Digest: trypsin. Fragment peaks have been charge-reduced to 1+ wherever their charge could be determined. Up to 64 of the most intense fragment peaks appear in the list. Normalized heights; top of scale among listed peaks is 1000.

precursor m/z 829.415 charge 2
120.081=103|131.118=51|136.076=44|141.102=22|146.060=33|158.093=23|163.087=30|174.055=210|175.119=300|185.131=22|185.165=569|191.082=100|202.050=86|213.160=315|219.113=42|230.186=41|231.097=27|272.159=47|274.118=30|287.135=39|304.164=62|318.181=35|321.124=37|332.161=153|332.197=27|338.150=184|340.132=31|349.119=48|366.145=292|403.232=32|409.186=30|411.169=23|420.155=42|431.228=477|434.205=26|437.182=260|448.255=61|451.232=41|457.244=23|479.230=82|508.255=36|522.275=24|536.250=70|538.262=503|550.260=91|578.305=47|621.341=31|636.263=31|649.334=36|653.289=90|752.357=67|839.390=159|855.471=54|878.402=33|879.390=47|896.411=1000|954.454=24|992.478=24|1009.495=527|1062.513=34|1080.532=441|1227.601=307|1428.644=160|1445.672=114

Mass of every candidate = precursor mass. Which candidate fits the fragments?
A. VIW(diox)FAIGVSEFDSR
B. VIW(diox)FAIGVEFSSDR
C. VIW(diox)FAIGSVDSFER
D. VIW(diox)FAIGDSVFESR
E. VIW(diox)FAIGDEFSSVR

Pick C, VIW(diox)FAIGSVDSFER. In terms of matched b and y ions, the counts are 12 for A, 11 for B, 15 for C, 12 for D and 12 for E.

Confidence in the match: 0.90
Identified fragments:
ion	m/z
y8	896.411
a2	185.165
y9	1009.495
y4	538.262
b3	431.228
y10	1080.532
b2	213.160
y11	1227.601
y1	175.119
internal W(diox)F	366.145
internal W(diox)FA	437.182
internal W(diox)F-CO	338.150
y12-NH3	1428.644
y7	839.390
internal IW(diox)	332.161
y12	1445.672
Imm-F	120.081
y5	653.289
internal IW(diox)F	479.230
y6	752.357
y2	304.164
y8-NH3	879.390
internal FA	219.113
y3	451.232
y2-NH3	287.135
b5	649.334
y10-H2O	1062.513
y8-H2O	878.402
a3	403.232
a5	621.341
y5-NH3	636.263
internal FAI	332.197
y3-NH3	434.205
y9-NH3	992.478
y1-NH3	158.093